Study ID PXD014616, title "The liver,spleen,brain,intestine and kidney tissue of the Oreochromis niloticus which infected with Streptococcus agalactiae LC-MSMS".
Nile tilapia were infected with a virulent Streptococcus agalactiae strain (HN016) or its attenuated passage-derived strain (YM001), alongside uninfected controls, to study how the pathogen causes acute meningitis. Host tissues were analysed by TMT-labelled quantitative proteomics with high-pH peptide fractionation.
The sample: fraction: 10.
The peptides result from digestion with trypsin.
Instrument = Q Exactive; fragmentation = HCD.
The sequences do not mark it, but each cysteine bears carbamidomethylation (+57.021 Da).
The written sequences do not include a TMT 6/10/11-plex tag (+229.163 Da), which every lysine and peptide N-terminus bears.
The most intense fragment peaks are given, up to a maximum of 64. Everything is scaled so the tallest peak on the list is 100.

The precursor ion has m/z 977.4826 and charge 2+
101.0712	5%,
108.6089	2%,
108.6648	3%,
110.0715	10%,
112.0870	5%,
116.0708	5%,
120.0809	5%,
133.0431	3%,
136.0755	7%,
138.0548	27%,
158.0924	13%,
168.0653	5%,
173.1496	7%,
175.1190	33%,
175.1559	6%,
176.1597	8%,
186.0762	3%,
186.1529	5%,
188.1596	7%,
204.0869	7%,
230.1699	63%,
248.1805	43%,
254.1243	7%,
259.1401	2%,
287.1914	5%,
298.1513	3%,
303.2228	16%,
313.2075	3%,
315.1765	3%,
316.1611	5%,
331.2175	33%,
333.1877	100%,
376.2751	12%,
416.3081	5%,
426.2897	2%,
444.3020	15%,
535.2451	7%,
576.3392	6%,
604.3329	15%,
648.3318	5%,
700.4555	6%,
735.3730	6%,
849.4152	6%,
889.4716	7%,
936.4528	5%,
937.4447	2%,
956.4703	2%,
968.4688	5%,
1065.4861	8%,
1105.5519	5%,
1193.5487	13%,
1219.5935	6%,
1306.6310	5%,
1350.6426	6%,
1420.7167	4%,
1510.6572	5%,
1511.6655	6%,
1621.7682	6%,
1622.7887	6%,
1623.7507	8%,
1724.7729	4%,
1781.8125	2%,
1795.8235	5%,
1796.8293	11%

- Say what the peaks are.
  175.1190 y1; 333.1877 y3; 535.2451 y5; 648.3318 y6; 889.4716 y8; 1105.5519 y10; 1219.5935 y11; 1350.6426 y12; 1510.6572 y13; 1623.7507 y14; 331.2175 b1; 444.3020 b2; 604.3329 b3; 735.3730 b4; 849.4152 b5; 936.4528 b6; 1065.4861 b7; 1193.5487 b8; 1306.6310 b9; 1621.7682 b12; 158.0924 y1-NH3; 259.1401 y2-NH3; 315.1765 y3-H2O; 316.1611 y3-NH3; 426.2897 b2-H2O; 303.2228 a1; 416.3081 a2; 576.3392 a3; 968.4688 p-H2O²⁺; 101.0712 imm Q; 112.0870 imm R-NH3; 133.0431 imm C(cam); 230.1699 tag ion; 1511.6655 y13 13C

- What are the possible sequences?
  TLCMNSEQILSDGTR, confident, 99%

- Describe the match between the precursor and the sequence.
  m/z calculated: 977.4822. Resulting error: +0.4 ppm.